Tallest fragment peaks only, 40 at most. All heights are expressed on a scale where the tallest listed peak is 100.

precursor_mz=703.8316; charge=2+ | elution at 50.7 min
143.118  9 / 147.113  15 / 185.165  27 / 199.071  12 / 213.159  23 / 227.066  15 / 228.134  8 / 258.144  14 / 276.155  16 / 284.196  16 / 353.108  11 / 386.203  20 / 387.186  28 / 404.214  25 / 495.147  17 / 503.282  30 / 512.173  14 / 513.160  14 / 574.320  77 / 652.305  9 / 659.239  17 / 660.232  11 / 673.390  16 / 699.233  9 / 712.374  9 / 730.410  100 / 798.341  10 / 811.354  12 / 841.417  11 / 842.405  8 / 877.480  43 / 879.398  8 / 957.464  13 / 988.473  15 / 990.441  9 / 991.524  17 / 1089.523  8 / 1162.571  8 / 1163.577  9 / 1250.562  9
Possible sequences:
- EDGNNFGVAVQEK, probability 0.99
Modified residues: none
Chemical formula: C59H91N17O23
Protein: Proteasome activator complex subunit 1 (PSME1, Q06323)
Protein positions: 143-155
Species: Homo sapiens
Measured neutral mass: 1405.649 Da
Assignments:
147.113 y(1)
227.066 b(2)-H2O
228.134 int. VQ
258.144 y(2)-H2O
276.155 y(2)
386.203 y(3)-H2O
387.186 y(3)-NH3
404.214 y(3)
503.282 y(4)
512.173 b(5)-H2O
513.160 b(5)-NH3
574.320 y(5)
659.239 b(6)-H2O
660.232 b(6)-NH3
673.390 y(6)
730.410 y(7)
877.480 y(8)
991.524 y(9)

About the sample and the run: Sample organism: Homo sapiens. Sample details: strain: NB4; material: cells; medium: RPMI-1640; method: label-free nanoLC-MS/MS, Q Exactive, Top10 HCD. The experiment used HCD for fragmentation.